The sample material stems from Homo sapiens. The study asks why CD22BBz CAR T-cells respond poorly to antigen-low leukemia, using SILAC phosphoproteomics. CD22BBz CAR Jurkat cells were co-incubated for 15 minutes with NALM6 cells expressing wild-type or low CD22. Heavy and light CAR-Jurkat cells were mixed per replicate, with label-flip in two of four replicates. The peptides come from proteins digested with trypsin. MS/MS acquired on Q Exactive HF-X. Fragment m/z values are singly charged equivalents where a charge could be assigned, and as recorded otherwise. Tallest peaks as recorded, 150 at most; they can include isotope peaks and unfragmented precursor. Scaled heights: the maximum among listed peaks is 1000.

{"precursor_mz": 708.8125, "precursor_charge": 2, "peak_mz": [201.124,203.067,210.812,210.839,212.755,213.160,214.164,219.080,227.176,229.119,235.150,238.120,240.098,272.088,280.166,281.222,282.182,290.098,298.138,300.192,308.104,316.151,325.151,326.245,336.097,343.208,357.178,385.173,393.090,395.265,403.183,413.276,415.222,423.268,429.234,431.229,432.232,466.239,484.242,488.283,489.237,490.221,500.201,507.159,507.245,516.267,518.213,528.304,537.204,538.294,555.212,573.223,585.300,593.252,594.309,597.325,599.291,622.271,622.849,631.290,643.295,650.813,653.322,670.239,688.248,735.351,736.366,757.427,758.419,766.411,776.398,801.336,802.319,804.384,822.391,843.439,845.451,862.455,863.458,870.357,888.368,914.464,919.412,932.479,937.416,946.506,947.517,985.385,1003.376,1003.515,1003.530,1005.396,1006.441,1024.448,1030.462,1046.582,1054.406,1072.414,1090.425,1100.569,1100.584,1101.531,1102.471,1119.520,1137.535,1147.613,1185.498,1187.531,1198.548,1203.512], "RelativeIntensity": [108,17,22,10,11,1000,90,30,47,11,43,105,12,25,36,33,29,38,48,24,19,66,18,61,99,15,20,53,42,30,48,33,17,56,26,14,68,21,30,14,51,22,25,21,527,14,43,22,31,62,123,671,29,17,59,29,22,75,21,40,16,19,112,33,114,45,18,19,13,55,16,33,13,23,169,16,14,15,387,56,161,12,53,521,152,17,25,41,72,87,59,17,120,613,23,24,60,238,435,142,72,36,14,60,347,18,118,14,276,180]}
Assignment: MSPAS[+79.9663]PIDDIER[+6.0201], probability 99%
Modifications: phosphorylation on S5 and a heavy SILAC label on R12 | Formula: C49[13C]6H92N15O24PS | Calculated mass: 1415.6099 Da | Precursor error: +0.4 ppm | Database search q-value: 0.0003 | From protein: ELL-associated factor 2 (EAF2, Q96CJ1) | Position in protein: 150-161 | Organism: Homo sapiens | Observed mass: 1415.610 Da
Fragment annotation: 423.268 is y3, 538.294 is y4, 653.322 is y5, 766.411 is y6, 863.458 is y7, 432.232 is y7²⁺, 1030.462 is y8, 1198.548 is y10, 643.295 is y11²⁺, 219.080 is b2, 845.451 is y7-H2O, 932.479 is y8-H3PO4, 1003.515 is y9-H3PO4, 1100.569 is y10-H3PO4, 594.309 is y11-H3PO4²⁺, 336.097 is int. PAS[+79.9663]